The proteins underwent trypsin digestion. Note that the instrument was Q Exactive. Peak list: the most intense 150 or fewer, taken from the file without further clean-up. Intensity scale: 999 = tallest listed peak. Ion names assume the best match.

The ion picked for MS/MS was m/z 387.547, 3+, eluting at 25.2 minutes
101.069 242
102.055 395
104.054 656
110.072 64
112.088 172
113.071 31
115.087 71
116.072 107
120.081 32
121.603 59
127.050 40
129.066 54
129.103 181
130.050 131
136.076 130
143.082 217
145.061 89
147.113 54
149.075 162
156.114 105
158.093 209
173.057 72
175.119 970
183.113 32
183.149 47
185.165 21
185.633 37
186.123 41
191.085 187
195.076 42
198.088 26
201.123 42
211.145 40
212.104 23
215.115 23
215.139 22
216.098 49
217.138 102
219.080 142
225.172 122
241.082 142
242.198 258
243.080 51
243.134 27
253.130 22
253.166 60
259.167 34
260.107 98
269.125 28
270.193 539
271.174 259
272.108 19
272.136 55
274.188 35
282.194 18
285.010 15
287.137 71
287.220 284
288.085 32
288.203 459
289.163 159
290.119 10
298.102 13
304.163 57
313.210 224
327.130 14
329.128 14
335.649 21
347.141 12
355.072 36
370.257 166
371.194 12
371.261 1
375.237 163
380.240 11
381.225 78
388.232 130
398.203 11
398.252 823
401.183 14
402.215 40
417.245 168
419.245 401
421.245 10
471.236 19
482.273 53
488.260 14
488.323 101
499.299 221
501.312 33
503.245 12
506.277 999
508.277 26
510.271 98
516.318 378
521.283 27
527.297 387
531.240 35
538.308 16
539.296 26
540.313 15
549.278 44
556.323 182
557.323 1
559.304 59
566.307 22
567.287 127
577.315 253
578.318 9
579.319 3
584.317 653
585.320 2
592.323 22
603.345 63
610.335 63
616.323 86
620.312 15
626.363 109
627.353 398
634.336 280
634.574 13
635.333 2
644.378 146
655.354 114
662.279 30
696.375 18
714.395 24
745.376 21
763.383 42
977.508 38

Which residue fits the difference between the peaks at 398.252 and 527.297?
The two peaks differ by 129.045; this matches glutamate (E), residue mass 129.043.

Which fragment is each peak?
506.277 [y4] | 175.119 [y1] | 398.252 [b3] | 104.054 [imm. M] | 584.317 [b5] | 270.193 [b2] | 288.203 [y2] | 419.245 [y3] | 102.055 [imm. E] | 527.297 [b4] | 634.336 [y6] | 271.174 [y2-NH3] | 242.198 [a2] | 577.315 [y5] | 499.299 [a4] | 158.093 [y1-NH3] | 191.085 [internal SM-CO] | 556.323 [a5] | 112.088 [imm. R-NH3] | 370.257 [a3] | 289.163 [y5^2] | 219.080 [internal SM] | 567.287 [b5-NH3] | 655.354 [b6] | 510.271 [b4-NH3] | 616.323 [y6-H2O] | 381.225 [b3-NH3] | 253.166 [b2-NH3] | 559.304 [y5-H2O] | 129.066 [internal GA] | 216.098 [internal GAS] | 763.383 [y7] | 402.215 [y3-NH3] | 198.088 [internal GAS-H2O] | 566.307 [b5-H2O] | 745.376 [y7-H2O] | 272.108 [internal ASM-H2O] | 371.194 [internal IQE] | 347.141 [internal GASM] | 380.240 [b3-H2O] | 290.119 [internal ASM] | 578.318 [y5 iso1] | 579.319 [y5 iso2] | 635.333 [y6 iso1] | 585.320 [b5 iso1] | 371.261 [a3 iso1] | 557.323 [a5 iso1]

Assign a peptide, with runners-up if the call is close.
- RIQEGASMIR, high

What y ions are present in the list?
y1, y2, y3, y4, y5, y6 and y7.

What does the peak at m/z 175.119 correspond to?
m/z 175.119 corresponds to y1, i.e. the last residue (R), charge 1+.

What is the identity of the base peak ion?
That's y4 at m/z 506.277, in other words the last 4 residues (SMIR), charge 1+.

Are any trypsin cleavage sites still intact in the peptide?
Missed after R1; count 1.